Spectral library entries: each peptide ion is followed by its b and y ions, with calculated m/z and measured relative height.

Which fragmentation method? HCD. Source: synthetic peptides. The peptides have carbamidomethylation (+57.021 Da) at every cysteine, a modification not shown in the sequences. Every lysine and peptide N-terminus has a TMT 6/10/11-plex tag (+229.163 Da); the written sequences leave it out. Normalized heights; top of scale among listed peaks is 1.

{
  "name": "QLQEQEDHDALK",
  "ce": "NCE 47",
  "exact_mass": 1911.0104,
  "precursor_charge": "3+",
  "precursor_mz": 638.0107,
  "mass_to_charge": [358.2288,376.2757,406.7450,471.3128,489.3598,560.3969,599.3714,619.3041,675.4238,676.8176,728.4140,812.4828,856.4726,927.5097,985.5152,1056.5522,1100.5421],
  "h": [1.000,0.740,0.040,0.670,0.370,0.590,0.520,0.030,0.350,0.070,0.320,0.060,0.110,0.020,0.060,0.010,0.110],
  "label": ["b(1)","y(1)","y(5)++","b(2)","y(2)","y(3)","b(3)","b(8)++","y(4)","b(9)++","b(4)","y(5)","b(5)","y(6)","b(6)","y(7)","b(7)"]
}

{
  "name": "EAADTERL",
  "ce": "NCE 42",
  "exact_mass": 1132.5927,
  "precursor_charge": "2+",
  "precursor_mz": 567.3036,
  "mass_to_charge": [132.1019,288.2030,359.2128,417.2456,430.2499,501.2870,501.7563,518.2933,616.3140,633.3203,704.3574,717.3616,775.3945,846.4042],
  "h": [0.070,0.260,0.280,0.050,0.240,0.280,0.110,0.600,1.000,0.030,0.040,0.260,0.190,0.200],
  "label": ["y(1)","y(2)","b(1)","y(3)","b(2)","b(3)","b(7)++","y(4)","b(4)","y(5)","y(6)","b(5)","y(7)","b(6)"]
}

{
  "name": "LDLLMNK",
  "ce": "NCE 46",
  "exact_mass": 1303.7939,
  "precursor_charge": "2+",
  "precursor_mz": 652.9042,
  "mass_to_charge": [343.2543,376.2757,458.2812,490.3187,571.3653,621.3591,684.4493,734.4432,815.4898,847.5273,929.5328,962.5542],
  "h": [0.140,0.140,1.000,0.130,0.320,0.120,0.170,0.040,0.030,0.030,0.010,0.020],
  "label": ["b(1)","y(1)","b(2)","y(2)","b(3)","y(3)","b(4)","y(4)","b(5)","y(5)","b(6)","y(6)"]
}

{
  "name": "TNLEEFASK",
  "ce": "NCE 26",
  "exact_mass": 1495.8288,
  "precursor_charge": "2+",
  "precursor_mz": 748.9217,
  "mass_to_charge": [331.2179,376.2757,445.2608,463.3078,534.3448,558.3448,681.4133,687.3875,810.4559,816.4301,939.4985,963.4985,1034.5356,1052.5825,1121.5676,1166.6255],
  "h": [0.710,0.630,0.620,0.880,0.750,0.630,0.920,0.960,0.890,1.000,0.830,0.580,0.610,0.460,0.360,0.590],
  "label": ["b(1)","y(1)","b(2)","y(2)","y(3)","b(3)","y(4)","b(4)","y(5)","b(5)","y(6)","b(6)","b(7)","y(7)","b(8)","y(8)"]
}

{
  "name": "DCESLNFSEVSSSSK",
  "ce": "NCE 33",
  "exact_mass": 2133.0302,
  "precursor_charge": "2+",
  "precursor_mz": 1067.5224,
  "mass_to_charge": [345.1971,376.2757,463.3078,505.2278,550.3398,634.2704,637.3718,721.3024,724.4039,823.4723,834.3865,948.4294,952.5148,1039.5469,1182.5299,1300.6582,1410.6409],
  "h": [0.990,1.000,0.430,0.380,0.420,0.840,0.510,0.830,0.840,0.500,0.410,0.730,0.290,0.580,0.230,0.410,0.250],
  "label": ["b(1)","y(1)","y(2)","b(2)","y(3)","b(3)","y(4)","b(4)","y(5)","y(6)","b(5)","b(6)","y(7)","y(8)","b(8)","y(10)","b(10)"]
}

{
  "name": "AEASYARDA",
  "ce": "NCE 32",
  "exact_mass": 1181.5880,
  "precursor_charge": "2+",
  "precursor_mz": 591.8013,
  "mass_to_charge": [205.0819,301.2073,430.2499,489.7639,501.2870,547.2774,588.3190,682.3155,751.3824,753.3526,822.4195,882.3952],
  "h": [0.212,0.273,0.394,0.636,0.212,1.000,0.485,0.121,0.515,0.485,0.364,0.273],
  "label": ["y(2)","b(1)","b(2)","b(7)++","b(3)","b(8)++","b(4)","y(6)","b(5)","y(7)","b(6)","y(8)"]
}

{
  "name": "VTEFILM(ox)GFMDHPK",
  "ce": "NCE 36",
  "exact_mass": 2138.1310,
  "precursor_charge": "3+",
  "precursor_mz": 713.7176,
  "mass_to_charge": [305.6974,329.2386,363.2108,376.2757,428.7310,430.2863,473.3285,502.2653,530.7760,559.3289,604.2937,610.3874,706.3973,725.4144,819.4814,833.9122,856.4548,932.5654,1003.5233,1060.5447,1079.6008,1136.6223,1283.6907,1529.7582],
  "h": [0.100,0.060,0.020,0.150,0.030,0.030,1.000,0.020,0.040,0.120,0.020,0.140,0.400,0.100,0.450,0.010,0.090,0.250,0.030,0.080,0.030,0.040,0.020,0.030],
  "label": ["y(3)++","b(1)","y(4)++","y(1)","y(5)++","b(2)","y(2)","y(6)++","y(7)++","b(3)","y(8)++","y(3)","b(4)","y(4)","b(5)","b(12)++","y(5)","b(6)","y(6)","y(7)","b(7)","b(8)","b(9)","b(11)"]
}

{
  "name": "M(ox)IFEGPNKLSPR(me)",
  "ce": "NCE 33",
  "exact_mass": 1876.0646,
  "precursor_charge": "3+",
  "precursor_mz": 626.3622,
  "mass_to_charge": [189.1346,286.1874,373.2194,377.2056,422.2843,486.3035,490.2897,527.8322,556.3429,620.8642,637.3581,694.3984,696.3915,750.9404,752.9335,766.4007,796.4495,823.4221,844.9760],
  "h": [0.190,0.120,0.060,0.130,0.040,0.040,0.080,0.130,1.000,0.100,0.050,0.200,0.100,0.290,0.100,0.140,0.200,0.050,0.040],
  "label": ["y(1)","y(2)","y(3)","b(1)","y(5)++","y(4)","b(2)","y(7)++","y(8)++","y(9)++","b(3)","y(10)++","b(8)++","y(11)++","b(9)++","b(4)","b(10)++","b(5)","b(11)++"]
}

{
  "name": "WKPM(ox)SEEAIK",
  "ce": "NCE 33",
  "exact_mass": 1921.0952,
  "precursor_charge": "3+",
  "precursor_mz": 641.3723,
  "mass_to_charge": [376.2757,387.2574,416.2495,435.7837,489.3598,509.3014,552.8174,560.3969,575.3048,617.3387,681.8600,689.4395,717.3786,753.9337,773.5074,773.9207,818.4821,905.5141,1149.6023],
  "h": [0.720,1.000,0.290,0.030,0.400,0.160,0.070,0.490,0.100,0.250,0.330,0.450,0.310,0.190,0.220,0.170,0.240,0.310,0.200],
  "label": ["y(1)","b(2)++","b(1)","b(3)++","y(2)","b(4)++","b(5)++","y(3)","y(8)++","b(6)++","b(7)++","y(4)","b(8)++","y(9)++","b(2)","b(9)++","y(5)","y(6)","y(8)"]
}

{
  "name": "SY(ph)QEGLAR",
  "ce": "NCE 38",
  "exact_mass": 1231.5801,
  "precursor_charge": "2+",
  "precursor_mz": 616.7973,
  "mass_to_charge": [175.1190,246.1561,317.2022,359.2401,416.2616,545.3042,560.2319,673.3628,688.2905,817.3331,874.3546,916.3924,987.4386,1058.4757],
  "h": [1.000,0.180,0.120,0.070,0.580,0.100,0.110,0.050,0.180,0.240,0.450,0.060,0.250,0.310],
  "label": ["y(1)","y(2)","b(1)","y(3)","y(4)","y(5)","b(2)","y(6)","b(3)","b(4)","b(5)","y(7)","b(6)","b(7)"]
}

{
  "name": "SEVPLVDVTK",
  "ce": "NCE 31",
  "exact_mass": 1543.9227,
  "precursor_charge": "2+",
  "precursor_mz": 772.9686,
  "mass_to_charge": [317.2022,376.2757,446.2448,477.3234,500.8156,545.3132,576.3918,642.3660,691.4188,755.4501,790.4872,854.5185,903.5712,969.5454,1000.6240,1068.6139,1099.6924,1169.6615,1228.7350],
  "h": [0.076,0.136,0.500,0.136,0.030,0.924,0.379,0.030,0.182,0.106,0.091,0.121,0.045,0.318,1.000,0.076,0.136,0.045,0.061],
  "label": ["b(1)","y(1)","b(2)","y(2)","y(7)++","b(3)","y(3)","b(4)","y(4)","b(5)","y(5)","b(6)","y(6)","b(7)","y(7)","b(8)","y(8)","b(9)","y(9)"]
}

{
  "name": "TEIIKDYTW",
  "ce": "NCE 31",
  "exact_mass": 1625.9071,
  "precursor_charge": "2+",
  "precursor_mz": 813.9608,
  "mass_to_charge": [306.1448,331.2179,460.2605,522.3469,573.3445,579.8604,661.3920,686.4286,711.9159,941.4930,1043.6865,1054.5770,1158.7135,1167.6611,1296.7037,1321.7767],
  "h": [0.030,0.100,0.240,0.100,0.210,1.000,0.310,0.180,0.370,0.150,0.020,0.140,0.030,0.140,0.080,0.010],
  "label": ["y(2)","b(1)","b(2)","b(5)++","b(3)","b(6)++","b(7)++","b(4)","b(8)++","y(5)","b(5)","y(6)","b(6)","y(7)","y(8)","b(7)"]
}